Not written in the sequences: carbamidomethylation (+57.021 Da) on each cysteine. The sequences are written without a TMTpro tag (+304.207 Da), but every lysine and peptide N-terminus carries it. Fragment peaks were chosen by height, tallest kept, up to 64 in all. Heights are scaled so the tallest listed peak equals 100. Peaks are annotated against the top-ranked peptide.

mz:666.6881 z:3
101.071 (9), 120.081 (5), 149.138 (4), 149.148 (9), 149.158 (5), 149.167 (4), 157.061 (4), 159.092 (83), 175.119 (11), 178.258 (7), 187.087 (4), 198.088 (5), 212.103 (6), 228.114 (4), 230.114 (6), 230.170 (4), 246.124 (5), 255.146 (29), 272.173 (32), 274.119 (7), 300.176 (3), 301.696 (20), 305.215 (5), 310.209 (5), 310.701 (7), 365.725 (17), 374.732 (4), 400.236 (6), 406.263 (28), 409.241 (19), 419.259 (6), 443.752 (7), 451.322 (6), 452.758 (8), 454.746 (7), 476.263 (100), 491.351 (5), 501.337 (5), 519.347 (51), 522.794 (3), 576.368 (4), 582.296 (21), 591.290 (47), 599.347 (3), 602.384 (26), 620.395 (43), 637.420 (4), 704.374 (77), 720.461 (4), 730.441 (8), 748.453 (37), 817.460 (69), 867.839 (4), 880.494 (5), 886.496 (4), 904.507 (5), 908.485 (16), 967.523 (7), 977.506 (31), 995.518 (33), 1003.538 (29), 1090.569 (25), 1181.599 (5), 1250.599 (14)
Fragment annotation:
m/z 101.07: imm. Q
m/z 120.08: imm. F
m/z 159.09: imm. W
m/z 175.12: y1
m/z 212.10: TQ-H2O internal
m/z 230.11: TQ internal
m/z 246.12: SW-CO internal
m/z 255.15: y2-NH3
m/z 272.17: y2
m/z 274.12: SW internal
m/z 305.22: cleaved tag
m/z 406.26: b1
m/z 476.26: y4
m/z 491.35: a2
m/z 501.34: b2-H2O
m/z 519.35: b2
m/z 591.29: y5
m/z 602.38: b3-H2O
m/z 620.40: b3
m/z 704.37: y6
m/z 720.46: a4
m/z 730.44: b4-H2O
m/z 748.45: b4
m/z 817.46: y7
m/z 880.49: a5
m/z 908.49: b5
m/z 967.52: a6
m/z 977.51: b6-H2O
m/z 995.52: b6
m/z 1003.54: y8
m/z 1090.57: y9
m/z 1181.60: b7
m/z 1250.60: y10
Top hit: TLTQCSWLLDGFPR (99%)
Mods: only the fixed ones; Formula: C84[13C]7H141N21[15N]2O25S; Calculated mass: 1997.0365 Da; Precursor error: +3.0 ppm; Intensity explained: 80%; Bond coverage: 12 of 13; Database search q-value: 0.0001; From protein: GTP:AMP phosphotransferase AK3, mitochondrial (Ak3, Q9WTP7); Residues: 81-94; Protein's organism: Mus musculus; Precursor neutral mass: 1997.042 Da; Residues whose order the peaks leave open: G11-F12

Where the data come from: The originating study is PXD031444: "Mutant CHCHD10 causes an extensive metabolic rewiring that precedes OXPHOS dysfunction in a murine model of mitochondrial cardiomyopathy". Sample species: Mus musculus. Recorded for this sample: material: heart. Digestion: trypsin. Instrument: Orbitrap Fusion Lumos; fragmentation: HCD.